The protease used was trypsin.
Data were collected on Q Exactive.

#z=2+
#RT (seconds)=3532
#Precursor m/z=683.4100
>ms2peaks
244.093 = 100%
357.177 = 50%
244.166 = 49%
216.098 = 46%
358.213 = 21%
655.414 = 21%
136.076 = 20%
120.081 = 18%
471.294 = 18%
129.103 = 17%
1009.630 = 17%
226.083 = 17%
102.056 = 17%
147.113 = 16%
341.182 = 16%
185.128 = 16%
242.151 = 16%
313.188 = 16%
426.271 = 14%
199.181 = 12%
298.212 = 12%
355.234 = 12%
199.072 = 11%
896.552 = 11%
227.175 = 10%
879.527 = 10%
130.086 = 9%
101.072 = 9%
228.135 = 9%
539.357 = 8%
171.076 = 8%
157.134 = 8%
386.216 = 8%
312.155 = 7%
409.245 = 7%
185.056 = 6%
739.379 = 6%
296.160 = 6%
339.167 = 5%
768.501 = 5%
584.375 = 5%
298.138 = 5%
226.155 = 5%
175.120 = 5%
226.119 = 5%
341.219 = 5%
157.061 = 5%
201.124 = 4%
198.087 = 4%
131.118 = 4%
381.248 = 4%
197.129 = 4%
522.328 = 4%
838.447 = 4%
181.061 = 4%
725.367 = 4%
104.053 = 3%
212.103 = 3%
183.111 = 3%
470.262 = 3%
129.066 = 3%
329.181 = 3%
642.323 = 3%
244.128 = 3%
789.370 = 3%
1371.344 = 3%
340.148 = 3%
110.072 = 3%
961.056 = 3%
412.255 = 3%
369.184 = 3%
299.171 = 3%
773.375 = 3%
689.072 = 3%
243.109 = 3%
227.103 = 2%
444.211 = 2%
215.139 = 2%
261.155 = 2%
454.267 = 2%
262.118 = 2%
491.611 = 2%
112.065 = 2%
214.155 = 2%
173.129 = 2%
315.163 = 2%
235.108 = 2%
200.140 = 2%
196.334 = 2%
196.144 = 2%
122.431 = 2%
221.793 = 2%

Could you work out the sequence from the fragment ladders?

The precursor's neutral mass is 1364.805 Da, given m/z 683.4100 and charge 2+.

From a start of water plus a proton (19.018), the y ions read from the C-terminal end:
y1 147.113: +128.095 = K
y2 244.166: +97.053 = P
y3 358.213: +114.047 = N
y4 471.294: +113.081 = L/I
y5 584.375: +113.081 = L/I
y6 655.414: +71.039 = A
y7 768.501: +113.087 = L/I
y8 896.552: +128.051 = Q
y9 1009.630: +113.078 = L/I
Spacing between the final y ion and MH+: 356.18 = a stretch that the mass alone does not identify

The b-ion series, read from the N-terminus, with a start of 1.007 (one proton):
b2 244.093: +243.086 = perhaps D + Q, or E + N, or G + W (order unknown)
b3 357.177: +113.084 = L/I
b4 470.262: +113.085 = L/I

Result: {243.086}LLQLALLNPK, incomplete where a mass is shown. I and L are not distinguished.

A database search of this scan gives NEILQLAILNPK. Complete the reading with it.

The gap of 243.086 is NE, calculated 243.086.
Its calculated mass is 1364.803 Da, and the precursor gives 1364.805.

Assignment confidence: very high, 99%
Fragment assignments: 147.113 = y1+; 244.166 = y2+; 358.213 = y3+; 471.294 = y4+; 584.375 = y5+; 655.414 = y6+; 768.501 = y7+; 896.552 = y8+; 1009.630 = y9+; 244.093 = b2+; 357.177 = b3+; 470.262 = b4+; 129.103 = y1-H2O+; 130.086 = y1-NH3+; 226.155 = y2-H2O+; 341.182 = y3-NH3+; 454.267 = y4-NH3+; 879.527 = y8-NH3+; 226.083 = b2-H2O+; 339.167 = b3-H2O+; 340.148 = b3-NH3+; 216.098 = a2+; 329.181 = a3+; 157.134 = internal LA-CO; 185.128 = internal LA; 199.181 = internal IL-CO; 200.140 = internal LN-CO; 212.103 = internal NP; 214.155 = internal LQ-CO; 227.175 = internal IL; 228.135 = internal LN; 242.151 = internal LQ; 298.212 = internal LAI; 313.188 = internal QLA; 341.219 = internal ILN; 355.234 = internal ILQ; 412.255 = internal AILN; 426.271 = internal LQLA; 101.072 = imm Q; 102.056 = imm E